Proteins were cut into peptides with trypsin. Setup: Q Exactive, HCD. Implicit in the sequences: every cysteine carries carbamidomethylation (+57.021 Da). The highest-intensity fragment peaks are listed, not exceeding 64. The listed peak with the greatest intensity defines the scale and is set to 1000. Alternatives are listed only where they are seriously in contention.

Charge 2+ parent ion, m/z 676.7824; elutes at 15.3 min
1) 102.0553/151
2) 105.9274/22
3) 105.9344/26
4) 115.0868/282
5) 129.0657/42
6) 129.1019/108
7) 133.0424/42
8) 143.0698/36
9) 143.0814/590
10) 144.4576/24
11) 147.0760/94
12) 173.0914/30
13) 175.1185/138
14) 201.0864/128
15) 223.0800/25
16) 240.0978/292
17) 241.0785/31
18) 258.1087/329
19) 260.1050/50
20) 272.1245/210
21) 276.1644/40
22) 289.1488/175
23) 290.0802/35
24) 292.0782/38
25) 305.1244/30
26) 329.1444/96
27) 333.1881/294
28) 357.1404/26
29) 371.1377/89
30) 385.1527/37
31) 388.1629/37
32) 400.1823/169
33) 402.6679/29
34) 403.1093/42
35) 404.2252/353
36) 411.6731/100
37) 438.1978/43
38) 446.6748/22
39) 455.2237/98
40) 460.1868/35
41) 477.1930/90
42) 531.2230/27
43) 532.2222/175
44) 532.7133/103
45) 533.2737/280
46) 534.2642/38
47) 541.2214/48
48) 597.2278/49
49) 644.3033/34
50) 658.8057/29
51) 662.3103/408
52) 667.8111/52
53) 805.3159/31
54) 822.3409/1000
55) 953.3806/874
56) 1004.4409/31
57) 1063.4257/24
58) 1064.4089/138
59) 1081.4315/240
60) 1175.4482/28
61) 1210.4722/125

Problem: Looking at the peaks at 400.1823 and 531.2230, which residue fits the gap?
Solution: The spacing of 131.0407 matches methionine (M), whose residue mass is 131.0405.

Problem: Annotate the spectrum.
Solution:
ion	m/z
E immonium	102.0553
a2	115.0868
internal AG	129.0657
C(cam) immonium	133.0424
b2	143.0814
internal AE-CO	173.0914
y1	175.1185
internal AE	201.0864
internal EQ-H2O	240.0978
internal EQ	258.1087
internal QM	260.1050
b3	272.1245
y2	276.1644
internal CE	290.0802
internal MC	292.0782
internal AEQ	329.1444
y3	333.1881
b4	400.1823
y7-H2O^2	402.6679
y4	404.2252
y7^2	411.6731
internal AEQM	460.1868
y8^2	477.1930
b5	531.2230
y9-H2O^2	532.2222
y9-NH3^2	532.7133
y9^2	541.2214
y10-NH3^2	597.2278
y6-H2O	644.3033
y6	662.3103
y7-NH3	805.3159
y7	822.3409
y8	953.3806
y9-H2O	1063.4257
y9-NH3	1064.4089
y9	1081.4315
y10	1210.4722

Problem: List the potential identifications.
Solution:
  AAEQMCEEAGTR: very strong

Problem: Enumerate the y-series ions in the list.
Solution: y1, y2, y3, y4, y6, y7, y8, y9 and y10.

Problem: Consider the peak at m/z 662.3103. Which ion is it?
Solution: m/z 662.3103 is labelled y6, which refers to the last 6 residues (EEAGTR), charge 1+.

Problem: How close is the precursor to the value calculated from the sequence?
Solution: Calculation gives m/z 676.7821, hence an error of +0.4 ppm.